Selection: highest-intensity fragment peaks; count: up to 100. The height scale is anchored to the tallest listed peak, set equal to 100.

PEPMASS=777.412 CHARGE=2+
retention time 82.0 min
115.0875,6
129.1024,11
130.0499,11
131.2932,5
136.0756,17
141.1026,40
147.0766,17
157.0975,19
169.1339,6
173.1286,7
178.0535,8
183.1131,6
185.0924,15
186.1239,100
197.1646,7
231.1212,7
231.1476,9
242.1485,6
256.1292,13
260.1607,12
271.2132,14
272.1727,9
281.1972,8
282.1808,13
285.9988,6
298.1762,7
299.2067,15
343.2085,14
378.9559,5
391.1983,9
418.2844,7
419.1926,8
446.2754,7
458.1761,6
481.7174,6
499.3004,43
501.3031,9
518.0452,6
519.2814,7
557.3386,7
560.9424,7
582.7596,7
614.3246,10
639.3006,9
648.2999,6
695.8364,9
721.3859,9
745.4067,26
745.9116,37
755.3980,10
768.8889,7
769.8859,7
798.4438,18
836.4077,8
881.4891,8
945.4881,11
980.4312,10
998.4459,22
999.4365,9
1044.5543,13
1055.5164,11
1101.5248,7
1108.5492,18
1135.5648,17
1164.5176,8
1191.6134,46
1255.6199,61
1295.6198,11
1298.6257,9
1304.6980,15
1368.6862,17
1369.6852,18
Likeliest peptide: K[Carbamidomethyl]IFYM[Oxidation]AIDGVAPR
Assignment confidence: moderate, 75%
Competing matches: [Carbamidomethyl]-KIFYM[Oxidation]AIDGVAPR (very low, 15%)
Same sequence; the site is what is uncertain.
Protein match: 5'-3' exoribonuclease 1 (XRN1, P22147)
Position in protein: 79-91
Precursor neutral mass: 1552.809 Da
Fragment matches (first sequence):
immonium Y: 136.0756
a2+: 271.2132
y2+: 272.1727
b2-H2O+: 281.1972
b2-NH3+: 282.1808
b2+: 299.2067
y3+: 343.2085
a3+: 418.2844
b3+: 446.2754
int(FYM[Oxidation]): 458.1761
y5+: 499.3004
y6+: 614.3246
parent-CH4SO++: 745.4067
parent-CH4SO++ isotope: 745.9116
parent-NH3++: 768.8889
y8+: 798.4438
y9+: 945.4881
b8+: 1055.5164
y10+: 1108.5492
y11-CH4SO+: 1191.6134
y11+: 1255.6199
y12-CH4SO+: 1304.6980
y12+: 1368.6862
y12+ isotope: 1369.6852

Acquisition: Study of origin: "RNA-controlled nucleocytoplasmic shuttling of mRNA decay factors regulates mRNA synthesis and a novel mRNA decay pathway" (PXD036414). Source organism: Saccharomyces cerevisiae. Experimental condition: treatment: anti-FLAG pull-down (bait Xrn1-FLAG); extract: SDS-PAGE in-gel tryptic digest. The sample was digested using trypsin. The measurements used Q Exactive as the mass spectrometer and HCD for fragmentation.